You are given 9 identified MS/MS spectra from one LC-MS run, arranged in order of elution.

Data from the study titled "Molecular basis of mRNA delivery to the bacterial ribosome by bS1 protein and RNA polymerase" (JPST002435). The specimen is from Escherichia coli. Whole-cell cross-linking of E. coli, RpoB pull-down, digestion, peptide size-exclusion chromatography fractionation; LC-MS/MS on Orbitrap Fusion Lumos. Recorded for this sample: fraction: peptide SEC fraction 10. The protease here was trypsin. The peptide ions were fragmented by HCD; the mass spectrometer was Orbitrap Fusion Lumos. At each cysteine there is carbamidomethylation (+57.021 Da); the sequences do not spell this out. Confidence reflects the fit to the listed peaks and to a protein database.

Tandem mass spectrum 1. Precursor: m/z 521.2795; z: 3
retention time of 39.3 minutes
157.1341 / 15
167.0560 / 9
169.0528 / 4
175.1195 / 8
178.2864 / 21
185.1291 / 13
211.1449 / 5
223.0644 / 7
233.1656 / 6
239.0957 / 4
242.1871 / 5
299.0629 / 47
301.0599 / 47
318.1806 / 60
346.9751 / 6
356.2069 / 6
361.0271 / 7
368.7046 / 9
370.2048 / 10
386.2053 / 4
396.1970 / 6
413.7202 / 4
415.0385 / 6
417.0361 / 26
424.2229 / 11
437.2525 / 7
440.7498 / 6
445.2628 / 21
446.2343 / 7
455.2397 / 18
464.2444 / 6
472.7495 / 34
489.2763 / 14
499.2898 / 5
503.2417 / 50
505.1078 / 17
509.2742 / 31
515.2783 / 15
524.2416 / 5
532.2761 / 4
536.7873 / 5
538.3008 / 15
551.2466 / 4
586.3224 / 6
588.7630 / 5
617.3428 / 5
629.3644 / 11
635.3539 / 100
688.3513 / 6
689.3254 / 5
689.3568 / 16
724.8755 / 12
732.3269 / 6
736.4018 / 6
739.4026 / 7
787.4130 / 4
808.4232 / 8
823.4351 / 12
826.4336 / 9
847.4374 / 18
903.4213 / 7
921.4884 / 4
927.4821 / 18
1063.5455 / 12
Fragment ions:
| m/z | ion |
|---|---|
| 175.1195 | y1 |
| 437.2525 | y3 |
| 538.3008 | y4 |
| 635.3539 | y5 |
| 318.1806 | y5^2 |
| 736.4018 | y6 |
| 368.7046 | y6^2 |
| 823.4351 | y7 |
| 1063.5455 | y9 |
| 532.2761 | y9^2 |
| 689.3568 | y12^2 |
| 724.8755 | y13^2 |
| 185.1291 | b2 |
| 499.2898 | b5 |
| 739.4026 | b7 |
| 370.2048 | b7^2 |
| 826.4336 | b8 |
| 413.7202 | b8^2 |
| 927.4821 | b9 |
| 464.2444 | b9^2 |
| 617.3428 | y5-H2O |
| 808.4232 | b8-H2O |
| 455.2397 | b9-H2O^2 |
| 157.1341 | a2 |
| 515.2783 | prec-H2O^3 |
| 386.2053 | internal ADKA |
ID: LADKAPE(me)STPTVYR
Match probability: 90%
Lower-ranked matches: none found
Explained intensity: 45%
Taxon: Escherichia coli
Order taken from the database: D3-A5, P6-E7, V12-Y13

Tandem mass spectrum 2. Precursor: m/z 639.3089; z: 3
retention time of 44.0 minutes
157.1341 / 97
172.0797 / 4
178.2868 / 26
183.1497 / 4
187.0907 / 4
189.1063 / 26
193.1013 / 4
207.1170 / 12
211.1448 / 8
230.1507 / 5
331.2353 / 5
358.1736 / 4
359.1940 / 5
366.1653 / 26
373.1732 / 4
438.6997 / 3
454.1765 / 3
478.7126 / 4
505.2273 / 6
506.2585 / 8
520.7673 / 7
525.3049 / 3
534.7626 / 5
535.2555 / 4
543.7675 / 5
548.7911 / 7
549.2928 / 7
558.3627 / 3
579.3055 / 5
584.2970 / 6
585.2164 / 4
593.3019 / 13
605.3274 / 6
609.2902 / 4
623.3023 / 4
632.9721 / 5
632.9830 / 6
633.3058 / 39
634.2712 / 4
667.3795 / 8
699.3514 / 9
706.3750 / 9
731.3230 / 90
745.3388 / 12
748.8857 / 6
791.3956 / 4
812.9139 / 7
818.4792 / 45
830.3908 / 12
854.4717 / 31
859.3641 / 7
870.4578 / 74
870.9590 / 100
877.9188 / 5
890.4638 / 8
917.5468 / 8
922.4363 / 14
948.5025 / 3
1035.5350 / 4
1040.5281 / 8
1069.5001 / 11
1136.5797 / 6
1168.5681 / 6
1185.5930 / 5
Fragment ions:
| m/z | ion |
|---|---|
| 505.2273 | y4 |
| 634.2712 | y5 |
| 731.3230 | y6 |
| 366.1653 | y6^2 |
| 830.3908 | y7 |
| 1040.5281 | y9 |
| 520.7673 | y9^2 |
| 699.3514 | y13^2 |
| 748.8857 | y14^2 |
| 812.9139 | y15^2 |
| 438.6997 | b8^2 |
| 543.7675 | b10^2 |
| 1185.5930 | b11 |
| 593.3019 | b11^2 |
| 358.1736 | y3-H2O |
| 859.3641 | b8-NH3 |
| 478.7126 | b9-NH3^2 |
| 1069.5001 | b10-NH3 |
| 534.7626 | b10-H2O^2 |
| 535.2555 | b10-NH3^2 |
| 1168.5681 | b11-NH3 |
| 584.2970 | b11-H2O^2 |
| 633.3058 | prec-H2O^3 |
| 585.2164 | internal PEEND |
ID: QM(diox)QVGGKDPLVPEENDK
Match probability: 85%
Lower-ranked matches: none found
Explained intensity: 33%
Taxon: Escherichia coli
Order taken from the database: Q1-M2, G5-D8, P9-L10, E14-K17

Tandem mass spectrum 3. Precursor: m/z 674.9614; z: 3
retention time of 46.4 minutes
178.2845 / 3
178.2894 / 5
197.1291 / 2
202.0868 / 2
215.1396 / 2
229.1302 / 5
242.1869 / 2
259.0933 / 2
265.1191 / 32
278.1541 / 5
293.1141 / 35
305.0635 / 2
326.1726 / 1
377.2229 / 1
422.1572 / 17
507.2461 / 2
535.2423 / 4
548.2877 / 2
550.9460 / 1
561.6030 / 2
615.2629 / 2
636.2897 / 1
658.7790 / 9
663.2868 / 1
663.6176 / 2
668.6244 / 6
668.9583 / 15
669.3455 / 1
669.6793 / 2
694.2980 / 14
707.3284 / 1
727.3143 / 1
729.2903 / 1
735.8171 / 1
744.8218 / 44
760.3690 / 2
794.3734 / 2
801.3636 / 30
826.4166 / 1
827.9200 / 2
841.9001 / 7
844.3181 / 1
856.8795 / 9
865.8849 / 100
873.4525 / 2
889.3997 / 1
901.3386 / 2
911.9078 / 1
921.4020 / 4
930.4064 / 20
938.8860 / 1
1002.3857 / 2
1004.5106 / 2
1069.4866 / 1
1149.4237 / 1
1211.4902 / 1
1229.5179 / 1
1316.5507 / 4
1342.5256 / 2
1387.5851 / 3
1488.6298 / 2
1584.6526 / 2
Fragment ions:
| m/z | ion |
|---|---|
| 729.2903 | y6 |
| 844.3181 | y7 |
| 901.3386 | y8 |
| 1002.3857 | y9 |
| 1149.4237 | y10 |
| 760.3690 | b7 |
| 873.4525 | b8 |
| 938.8860 | y17-NH3^2 |
| 668.6244 | prec-H2O^3 |
| 668.9583 | prec-NH3^3 |
ID: KQSVDAMLM(ox)TGDSYDCGK via the M+1 peak
Match probability: 90%
Lower-ranked matches: none found
Explained intensity: 7%
Taxon: Escherichia coli
Order taken from the database: K1-M7, S13-K18

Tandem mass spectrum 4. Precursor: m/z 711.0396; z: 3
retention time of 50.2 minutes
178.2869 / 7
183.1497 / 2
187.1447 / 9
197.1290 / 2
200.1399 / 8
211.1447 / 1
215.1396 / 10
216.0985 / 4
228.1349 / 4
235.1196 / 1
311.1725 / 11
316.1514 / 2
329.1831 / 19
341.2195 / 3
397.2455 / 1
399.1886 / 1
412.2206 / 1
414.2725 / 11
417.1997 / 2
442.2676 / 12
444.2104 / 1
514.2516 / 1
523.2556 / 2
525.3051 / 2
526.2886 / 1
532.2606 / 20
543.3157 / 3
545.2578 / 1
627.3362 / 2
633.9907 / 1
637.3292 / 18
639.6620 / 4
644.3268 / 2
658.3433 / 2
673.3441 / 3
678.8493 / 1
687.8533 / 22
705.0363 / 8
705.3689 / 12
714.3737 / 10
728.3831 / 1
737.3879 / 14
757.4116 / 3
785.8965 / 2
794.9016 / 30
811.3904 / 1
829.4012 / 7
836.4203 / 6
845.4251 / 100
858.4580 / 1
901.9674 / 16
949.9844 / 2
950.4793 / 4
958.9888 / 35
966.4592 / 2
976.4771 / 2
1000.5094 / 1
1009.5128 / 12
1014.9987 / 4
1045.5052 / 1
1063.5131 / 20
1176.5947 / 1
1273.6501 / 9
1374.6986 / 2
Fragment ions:
| m/z | ion |
|---|---|
| 341.2195 | y3 |
| 714.3737 | y6 |
| 829.4012 | y7 |
| 966.4592 | y8 |
| 1063.5131 | y9 |
| 532.2606 | y9^2 |
| 1176.5947 | y10 |
| 1273.6501 | y11 |
| 637.3292 | y11^2 |
| 1374.6986 | y12 |
| 687.8533 | y12^2 |
| 737.3879 | y13^2 |
| 794.9016 | y14^2 |
| 845.4251 | y15^2 |
| 901.9674 | y16^2 |
| 958.9888 | y17^2 |
| 639.6620 | y17^3 |
| 1009.5128 | y18^2 |
| 673.3441 | y18^3 |
| 215.1396 | b2 |
| 329.1831 | b3 |
| 442.2676 | b4 |
| 543.3157 | b5 |
| 658.3433 | b6 |
| 757.4116 | b7 |
| 858.4580 | b8 |
| 678.8493 | y12-H2O^2 |
| 728.3831 | y13-H2O^2 |
| 785.8965 | y14-H2O^2 |
| 836.4203 | y15-H2O^2 |
| 949.9844 | y17-H2O^2 |
| 950.4793 | y17-NH3^2 |
| 1000.5094 | y18-H2O^2 |
| 197.1290 | b2-H2O |
| 311.1725 | b3-H2O |
| 525.3051 | b5-H2O |
| 526.2886 | b5-NH3 |
| 187.1447 | a2 |
| 414.2725 | a4 |
| 705.0363 | prec-H2O^3 |
| 705.3689 | prec-NH3^3 |
| 183.1497 | internal PI-CO |
| 200.1399 | internal NI-CO |
| 211.1447 | internal PI |
| 216.0985 | internal TN |
| 228.1349 | internal NI |
| 235.1196 | internal PH |
| 316.1514 | internal TDV |
| 417.1997 | internal TDVT |
| 444.2104 | internal NITD |
ID: ITNITDVTPIPHN(deam)GCRPPK
Match probability: 90%
Lower-ranked matches: none found
Explained intensity: 94%
Taxon: Escherichia coli
Order taken from the database: G14-R16, P17-K19

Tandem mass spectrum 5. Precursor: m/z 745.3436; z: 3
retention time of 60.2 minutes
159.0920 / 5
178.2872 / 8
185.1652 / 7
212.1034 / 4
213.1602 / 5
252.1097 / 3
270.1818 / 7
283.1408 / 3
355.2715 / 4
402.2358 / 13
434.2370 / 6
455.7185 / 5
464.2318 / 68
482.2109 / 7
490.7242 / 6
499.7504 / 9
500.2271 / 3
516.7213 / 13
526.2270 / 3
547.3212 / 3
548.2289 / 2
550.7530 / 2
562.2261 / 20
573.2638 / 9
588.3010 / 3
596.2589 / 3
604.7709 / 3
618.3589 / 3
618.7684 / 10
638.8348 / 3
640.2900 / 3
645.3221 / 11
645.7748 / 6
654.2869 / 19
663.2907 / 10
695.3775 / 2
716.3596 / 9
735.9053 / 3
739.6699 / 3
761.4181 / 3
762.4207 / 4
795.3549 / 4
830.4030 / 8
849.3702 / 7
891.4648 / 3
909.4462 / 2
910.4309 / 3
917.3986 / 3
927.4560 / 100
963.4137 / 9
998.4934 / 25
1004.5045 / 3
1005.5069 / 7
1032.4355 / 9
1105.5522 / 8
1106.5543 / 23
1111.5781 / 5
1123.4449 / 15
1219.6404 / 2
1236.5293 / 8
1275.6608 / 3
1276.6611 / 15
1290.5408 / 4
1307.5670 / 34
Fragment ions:
| m/z | ion |
|---|---|
| 402.2358 | y4 |
| 588.3010 | y6 |
| 645.3221 | y7 |
| 716.3596 | y8 |
| 830.4030 | y9 |
| 927.4560 | y10 |
| 464.2318 | y10^2 |
| 998.4934 | y11 |
| 499.7504 | y11^2 |
| 1111.5781 | y12 |
| 252.1097 | b2 |
| 500.2271 | b4 |
| 663.2907 | b5 |
| 849.3702 | b6 |
| 963.4137 | b7 |
| 482.2109 | b7^2 |
| 1123.4449 | b8 |
| 562.2261 | b8^2 |
| 1236.5293 | b9 |
| 618.7684 | b9^2 |
| 1307.5670 | b10 |
| 654.2869 | b10^2 |
| 795.3549 | b13^2 |
| 909.4462 | y10-H2O |
| 910.4309 | y10-NH3 |
| 455.7185 | y10-NH3^2 |
| 1290.5408 | b10-NH3 |
| 645.7748 | b10-NH3^2 |
| 739.6699 | prec-NH3^3 |
| 212.1034 | internal PN |
| 283.1408 | internal APN |
| 526.2270 | internal PNAGGE |
| 159.0920 | imm W |
ID: NHTFYWNCLAPNAGGEPTGK
Match probability: 99%
Lower-ranked matches: none found
Explained intensity: 71%
Taxon: Escherichia coli
Order taken from the database: N1-H2, T3-F4, G15-E16, P17-K20

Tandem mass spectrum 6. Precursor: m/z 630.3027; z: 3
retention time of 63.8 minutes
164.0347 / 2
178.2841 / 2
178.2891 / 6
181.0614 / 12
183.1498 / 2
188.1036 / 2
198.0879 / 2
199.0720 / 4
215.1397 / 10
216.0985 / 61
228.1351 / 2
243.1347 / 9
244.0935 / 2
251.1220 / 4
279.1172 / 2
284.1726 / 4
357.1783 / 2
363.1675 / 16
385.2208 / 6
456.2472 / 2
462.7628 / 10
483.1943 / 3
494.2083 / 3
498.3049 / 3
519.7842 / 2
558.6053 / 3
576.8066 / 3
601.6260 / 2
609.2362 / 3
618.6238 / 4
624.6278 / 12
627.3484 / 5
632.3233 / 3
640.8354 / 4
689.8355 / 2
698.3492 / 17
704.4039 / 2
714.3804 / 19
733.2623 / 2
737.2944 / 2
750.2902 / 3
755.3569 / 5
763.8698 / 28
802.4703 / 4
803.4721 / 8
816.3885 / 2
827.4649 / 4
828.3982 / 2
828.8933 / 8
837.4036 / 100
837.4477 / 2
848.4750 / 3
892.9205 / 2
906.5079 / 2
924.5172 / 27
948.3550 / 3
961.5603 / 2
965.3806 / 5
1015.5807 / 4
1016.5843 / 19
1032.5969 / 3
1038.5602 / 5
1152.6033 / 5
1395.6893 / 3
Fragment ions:
| m/z | ion |
|---|---|
| 284.1726 | y2 |
| 385.2208 | y3 |
| 498.3049 | y4 |
| 627.3484 | y5 |
| 714.3804 | y6 |
| 827.4649 | y7 |
| 924.5172 | y8 |
| 462.7628 | y8^2 |
| 1038.5602 | y9 |
| 519.7842 | y9^2 |
| 1152.6033 | y10 |
| 576.8066 | y10^2 |
| 640.8354 | y11^2 |
| 1395.6893 | y12 |
| 698.3492 | y12^2 |
| 763.8698 | y13^2 |
| 837.4036 | y14^2 |
| 558.6053 | y14^3 |
| 216.0985 | b2 |
| 363.1675 | b3 |
| 494.2083 | b4 |
| 609.2362 | b5 |
| 737.2944 | b6 |
| 965.3806 | b8 |
| 906.5079 | y8-H2O |
| 632.3233 | y11-NH3^2 |
| 689.8355 | y12-NH3^2 |
| 755.3569 | y13-NH3^2 |
| 828.3982 | y14-H2O^2 |
| 828.8933 | y14-NH3^2 |
| 892.9205 | y15-NH3^2 |
| 198.0879 | b2-H2O |
| 199.0720 | b2-NH3 |
| 948.3550 | b8-NH3 |
| 188.1036 | a2 |
| 624.6278 | prec-NH3^3 |
| 215.1397 | internal IT |
| 243.1347 | internal EI |
| 244.0935 | internal DQ |
| 251.1220 | internal FM-CO |
| 279.1172 | internal FM |
ID: SQFMDQNNPLSEITHK
Match probability: 99%
Lower-ranked matches: none found
Explained intensity: 81%
Taxon: Escherichia coli
Order taken from the database: S1-Q2, H15-K16

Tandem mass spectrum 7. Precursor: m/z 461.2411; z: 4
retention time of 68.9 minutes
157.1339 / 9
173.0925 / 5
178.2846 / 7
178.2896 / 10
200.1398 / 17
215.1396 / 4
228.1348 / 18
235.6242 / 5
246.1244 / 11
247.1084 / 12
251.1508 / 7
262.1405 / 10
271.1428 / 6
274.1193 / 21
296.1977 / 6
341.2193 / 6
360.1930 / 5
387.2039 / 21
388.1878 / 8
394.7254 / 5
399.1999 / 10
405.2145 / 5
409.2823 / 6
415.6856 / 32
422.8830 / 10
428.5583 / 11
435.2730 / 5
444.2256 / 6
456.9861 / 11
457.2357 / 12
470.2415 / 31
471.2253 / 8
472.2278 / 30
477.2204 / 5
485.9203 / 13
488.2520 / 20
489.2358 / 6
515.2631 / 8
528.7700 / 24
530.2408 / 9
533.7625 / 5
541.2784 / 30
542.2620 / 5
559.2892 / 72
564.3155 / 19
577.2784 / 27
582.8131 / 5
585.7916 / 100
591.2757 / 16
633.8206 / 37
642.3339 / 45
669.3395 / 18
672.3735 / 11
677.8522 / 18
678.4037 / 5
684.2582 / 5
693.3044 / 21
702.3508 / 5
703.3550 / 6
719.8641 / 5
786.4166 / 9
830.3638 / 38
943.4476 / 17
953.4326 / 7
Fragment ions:
| m/z | ion |
|---|---|
| 262.1405 | y2 |
| 399.1999 | y3 |
| 530.2408 | y4 |
| 693.3044 | y5 |
| 830.3638 | y6 |
| 415.6856 | y6^2 |
| 943.4476 | y7 |
| 472.2278 | y7^2 |
| 528.7700 | y8^2 |
| 585.7916 | y9^2 |
| 642.3339 | y10^2 |
| 428.5583 | y10^3 |
| 677.8522 | y11^2 |
| 405.2145 | b3 |
| 488.2520 | b4 |
| 559.2892 | b5 |
| 672.3735 | b6 |
| 786.4166 | b7 |
| 577.2784 | y9-NH3^2 |
| 633.8206 | y10-NH3^2 |
| 669.3395 | y11-NH3^2 |
| 274.1193 | b2-H2O |
| 387.2039 | b3-H2O |
| 388.1878 | b3-NH3 |
| 470.2415 | b4-H2O |
| 471.2253 | b4-NH3 |
| 541.2784 | b5-H2O |
| 542.2620 | b5-NH3 |
| 456.9861 | prec-NH3^4 |
| 200.1398 | internal LN-CO |
| 228.1348 | internal LN |
| 251.1508 | internal IH |
| 341.2193 | internal LNI |
| 360.1930 | internal YIT(-h2o) |
| 457.2357 | prec-NH3^4 13C |
ID: QYIT(-h2o)ALNIIHYMHDK
Match probability: 90%
Lower-ranked matches: none found
Explained intensity: 78%
Taxon: Escherichia coli
Order taken from the database: Q1-I3, D14-K15

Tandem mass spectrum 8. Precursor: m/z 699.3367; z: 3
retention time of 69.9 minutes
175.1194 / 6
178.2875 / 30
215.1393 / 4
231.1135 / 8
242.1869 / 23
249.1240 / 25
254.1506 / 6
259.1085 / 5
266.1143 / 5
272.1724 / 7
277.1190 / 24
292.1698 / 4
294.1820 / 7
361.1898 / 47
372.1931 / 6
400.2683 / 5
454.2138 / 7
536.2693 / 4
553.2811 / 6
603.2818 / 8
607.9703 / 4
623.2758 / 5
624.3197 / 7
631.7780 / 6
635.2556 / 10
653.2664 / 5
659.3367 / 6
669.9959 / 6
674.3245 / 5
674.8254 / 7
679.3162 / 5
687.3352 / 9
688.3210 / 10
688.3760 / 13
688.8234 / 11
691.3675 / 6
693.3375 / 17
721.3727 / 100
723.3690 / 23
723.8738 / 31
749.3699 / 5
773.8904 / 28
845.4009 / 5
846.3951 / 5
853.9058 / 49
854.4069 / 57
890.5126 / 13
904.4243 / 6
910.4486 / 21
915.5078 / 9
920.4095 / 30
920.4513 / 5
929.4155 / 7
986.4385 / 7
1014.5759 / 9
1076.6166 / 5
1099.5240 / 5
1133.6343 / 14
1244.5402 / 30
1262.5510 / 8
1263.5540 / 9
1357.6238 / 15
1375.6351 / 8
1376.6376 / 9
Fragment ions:
| m/z | ion |
|---|---|
| 294.1820 | y2 |
| 454.2138 | y3 |
| 553.2811 | y4 |
| 624.3197 | y5 |
| 721.3727 | y6 |
| 361.1898 | y6^2 |
| 723.3690 | y13^2 |
| 773.8904 | y14^2 |
| 853.9058 | y15^2 |
| 910.4486 | y16^2 |
| 277.1190 | b2 |
| 1262.5510 | b11 |
| 631.7780 | b11^2 |
| 1375.6351 | b12 |
| 688.3210 | b12^2 |
| 259.1085 | b2-H2O |
| 372.1931 | b3-H2O |
| 846.3951 | b7-H2O |
| 1244.5402 | b11-H2O |
| 1357.6238 | b12-H2O |
| 679.3162 | b12-H2O^2 |
| 249.1240 | a2 |
| 693.3375 | prec-H2O^3 |
| 688.8234 | b12^2 13C |
| 723.8738 | y13^2 13C |
| 854.4069 | y15^2 13C |
| 1263.5540 | b11 13C |
| 1376.6376 | b12 13C |
ID: EFICTGRPDEGIPAVCFK
Match probability: 99%
Lower-ranked matches: none found
Explained intensity: 65%
Order taken from the database: E1-F2, G6-G11, F17-K18

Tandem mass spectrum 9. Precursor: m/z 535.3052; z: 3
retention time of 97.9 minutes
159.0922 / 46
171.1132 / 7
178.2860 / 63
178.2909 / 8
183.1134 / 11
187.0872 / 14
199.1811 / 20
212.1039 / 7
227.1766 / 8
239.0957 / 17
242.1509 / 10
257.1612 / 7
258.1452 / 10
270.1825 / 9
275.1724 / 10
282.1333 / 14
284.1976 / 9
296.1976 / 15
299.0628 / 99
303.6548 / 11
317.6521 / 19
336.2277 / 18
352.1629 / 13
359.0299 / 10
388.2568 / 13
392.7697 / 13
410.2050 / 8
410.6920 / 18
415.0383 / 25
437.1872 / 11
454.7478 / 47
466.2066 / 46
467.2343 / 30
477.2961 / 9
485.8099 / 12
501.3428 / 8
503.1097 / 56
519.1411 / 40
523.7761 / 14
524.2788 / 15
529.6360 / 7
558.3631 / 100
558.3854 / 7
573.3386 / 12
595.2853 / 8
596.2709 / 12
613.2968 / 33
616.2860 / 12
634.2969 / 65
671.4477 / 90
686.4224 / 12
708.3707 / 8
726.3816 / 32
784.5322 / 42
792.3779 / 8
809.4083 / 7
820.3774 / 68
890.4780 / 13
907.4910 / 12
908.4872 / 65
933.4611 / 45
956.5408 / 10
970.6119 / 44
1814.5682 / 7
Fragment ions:
| m/z | ion |
|---|---|
| 275.1724 | y2 |
| 388.2568 | y3 |
| 501.3428 | y4 |
| 558.3631 | y5 |
| 671.4477 | y6 |
| 336.2277 | y6^2 |
| 784.5322 | y7 |
| 392.7697 | y7^2 |
| 970.6119 | y8 |
| 485.8099 | y8^2 |
| 352.1629 | b3 |
| 466.2066 | b4 |
| 282.1333 | b5^2 |
| 634.2969 | b6 |
| 317.6521 | b6^2 |
| 820.3774 | b7 |
| 410.6920 | b7^2 |
| 933.4611 | b8 |
| 467.2343 | b8^2 |
| 523.7761 | b9^2 |
| 257.1612 | y2-H2O |
| 258.1452 | y2-NH3 |
| 477.2961 | y8-NH3^2 |
| 616.2860 | b6-H2O |
| 792.3779 | a7 |
| 171.1132 | internal IG |
| 199.1811 | internal LI-CO |
| 212.1039 | internal NP |
| 227.1766 | internal LI |
| 242.1509 | internal LQ |
| 284.1976 | internal LIG |
| 159.0922 | imm W |
| 524.2788 | b9^2 13C |
ID: N(deam)HVNPAWLIGLLQK
Match probability: 95%
Lower-ranked matches: none found
Explained intensity: 55%
Taxon: Escherichia coli
Order taken from the database: N1-V3, Q13-K14